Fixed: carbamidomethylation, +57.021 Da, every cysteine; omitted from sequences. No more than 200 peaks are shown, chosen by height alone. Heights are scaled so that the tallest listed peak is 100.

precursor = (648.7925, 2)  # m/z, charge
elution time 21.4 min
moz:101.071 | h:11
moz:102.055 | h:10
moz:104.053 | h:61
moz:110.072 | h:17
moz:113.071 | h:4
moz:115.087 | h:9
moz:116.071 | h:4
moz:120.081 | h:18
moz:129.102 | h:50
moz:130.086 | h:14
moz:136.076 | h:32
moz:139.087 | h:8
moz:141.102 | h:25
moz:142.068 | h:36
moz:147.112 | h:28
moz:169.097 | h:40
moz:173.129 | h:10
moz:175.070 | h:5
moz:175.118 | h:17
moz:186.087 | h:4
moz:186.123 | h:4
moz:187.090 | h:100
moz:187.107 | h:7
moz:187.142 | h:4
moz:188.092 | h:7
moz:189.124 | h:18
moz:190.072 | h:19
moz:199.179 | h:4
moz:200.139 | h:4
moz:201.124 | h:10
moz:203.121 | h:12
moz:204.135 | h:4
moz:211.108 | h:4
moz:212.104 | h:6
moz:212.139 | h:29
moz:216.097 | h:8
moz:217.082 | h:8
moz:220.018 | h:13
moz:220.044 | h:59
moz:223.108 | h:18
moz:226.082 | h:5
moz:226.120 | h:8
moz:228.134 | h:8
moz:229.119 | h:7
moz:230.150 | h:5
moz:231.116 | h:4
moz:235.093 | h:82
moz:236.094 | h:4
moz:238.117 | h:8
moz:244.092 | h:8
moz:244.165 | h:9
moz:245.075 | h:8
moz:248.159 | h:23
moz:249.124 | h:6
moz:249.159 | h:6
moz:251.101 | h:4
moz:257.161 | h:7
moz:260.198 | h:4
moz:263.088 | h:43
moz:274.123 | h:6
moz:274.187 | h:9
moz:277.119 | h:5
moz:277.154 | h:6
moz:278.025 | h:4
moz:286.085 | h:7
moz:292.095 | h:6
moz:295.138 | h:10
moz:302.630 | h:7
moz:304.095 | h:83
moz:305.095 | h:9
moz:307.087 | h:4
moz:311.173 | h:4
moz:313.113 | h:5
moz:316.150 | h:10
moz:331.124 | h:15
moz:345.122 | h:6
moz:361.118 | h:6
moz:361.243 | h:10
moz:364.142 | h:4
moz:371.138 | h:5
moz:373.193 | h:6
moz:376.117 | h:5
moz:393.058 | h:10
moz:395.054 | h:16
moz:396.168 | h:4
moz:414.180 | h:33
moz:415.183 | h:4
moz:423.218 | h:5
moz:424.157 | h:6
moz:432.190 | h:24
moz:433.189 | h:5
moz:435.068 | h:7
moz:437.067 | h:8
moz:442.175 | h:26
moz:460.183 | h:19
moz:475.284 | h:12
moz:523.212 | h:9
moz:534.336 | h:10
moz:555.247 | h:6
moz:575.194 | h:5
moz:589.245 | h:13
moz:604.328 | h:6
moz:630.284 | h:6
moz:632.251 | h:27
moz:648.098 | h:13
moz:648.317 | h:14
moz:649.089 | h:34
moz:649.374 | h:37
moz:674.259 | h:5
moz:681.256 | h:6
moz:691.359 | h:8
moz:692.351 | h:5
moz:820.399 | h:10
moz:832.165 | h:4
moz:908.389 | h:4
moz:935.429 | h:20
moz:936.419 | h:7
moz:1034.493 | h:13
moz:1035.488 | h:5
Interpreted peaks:
- y1, 147.112
- y2, 248.159
- y3, 361.243
- y4, 475.284
- y5, 604.328
- y6, 691.359
- y7, 820.399
- y8, 935.429
- y9, 1034.493
- b2, 263.088
- y1-H2O, 129.102
- y1-NH3, 130.086
- y2-H2O, 230.150
- b2-H2O, 245.075
- a2, 235.093
- int(SEN-H2O), 313.113
- int(SEN), 331.124
- immonium E, 102.055
- immonium M, 104.053
- a2 isotope, 236.094
- y2 isotope, 249.159
- y9 isotope, 1035.488
Best hit: MMVDESENITK (99%)
Molecular formula: C52H89N13O21S2
Theoretical neutral mass: 1295.5737 Da
Matched intensity: 26%
Bond coverage: 9 of 10
Source protein: SNARE protein, putative (PF3D7_1448600, Q8IKY7)
Protein positions: 141-151
Protein's organism: Plasmodium falciparum
Precursor neutral mass: 1295.570 Da

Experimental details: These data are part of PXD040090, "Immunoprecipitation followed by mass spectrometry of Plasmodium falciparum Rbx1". The sample was prepared from Plasmodium falciparum 3D7. The sample: genotype: episomal PfRbx1-myc expression; treatment: Myc-Trap immunoprecipitation; extract: anti-Myc immunoprecipitate eluate. Cleaved with trypsin. Acquired on Q Exactive HF with HCD.